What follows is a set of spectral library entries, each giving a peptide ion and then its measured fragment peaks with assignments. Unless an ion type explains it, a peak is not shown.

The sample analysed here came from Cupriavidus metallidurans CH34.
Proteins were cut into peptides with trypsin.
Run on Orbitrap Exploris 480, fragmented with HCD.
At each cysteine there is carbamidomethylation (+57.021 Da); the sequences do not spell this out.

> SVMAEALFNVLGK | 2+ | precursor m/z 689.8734
147.11   286 = y1+; 159.11   1000 = a2+; 186.12   405 = y2-H2O+; 187.11   657 = b2+; 204.14   284 = y2+; 317.22   309 = y3+; 318.15   182 = b3+; 677.40   212 = y6+; 990.56   239 = y9+; 1061.58   241 = y10+
Estimated confidence: 0.99